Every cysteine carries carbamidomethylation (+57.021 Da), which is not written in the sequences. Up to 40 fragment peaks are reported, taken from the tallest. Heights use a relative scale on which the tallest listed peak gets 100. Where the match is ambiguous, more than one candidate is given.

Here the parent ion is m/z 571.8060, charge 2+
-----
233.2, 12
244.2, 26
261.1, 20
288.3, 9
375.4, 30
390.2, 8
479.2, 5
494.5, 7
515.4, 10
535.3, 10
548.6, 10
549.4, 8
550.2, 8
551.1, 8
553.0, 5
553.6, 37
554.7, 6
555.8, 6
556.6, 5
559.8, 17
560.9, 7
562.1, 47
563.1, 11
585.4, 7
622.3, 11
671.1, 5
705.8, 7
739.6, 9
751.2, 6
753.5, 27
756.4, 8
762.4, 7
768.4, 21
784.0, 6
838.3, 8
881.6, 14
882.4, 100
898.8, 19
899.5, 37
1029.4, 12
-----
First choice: IFEMQLMPK[+6.0201]
Confidence: confident
Modifications: a heavy SILAC label on K9
Precursor mass error: +0.3 ppm
Bond coverage: 5 of 8
From protein: 20S rRNA accumulation protein 4 (TSR4, P25040)
Residues: 347-355
Measured neutral mass: 1141.597 Da
What each peak is: {"y5": 622.3, "y6": 753.5, "y7": 882.4, "y8": 1029.4, "y8(2+)": 515.4, "b2": 261.1, "b3": 390.2, "b6": 762.4, "a2 or y2-NH3": 233.2}

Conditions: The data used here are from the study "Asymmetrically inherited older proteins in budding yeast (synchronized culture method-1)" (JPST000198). This sample is of Saccharomyces cerevisiae origin. Alpha-factor G1 arrest, one synchronized cycle with stable isotope amino acid pulse labelling of new proteins, separation of mother and daughter cells, protein fractionation into up to 24 fractions, LC-MS/MS on LTQ Orbitrap. The sample: material: mother cells; treatment: alpha-factor synchronization; time: one cell cycle after G1 release; fraction: fraction 11. Digestion was done with trypsin. Data were collected on LTQ Orbitrap. Low-resolution MS/MS; allow 0.5 m/z on fragment masses.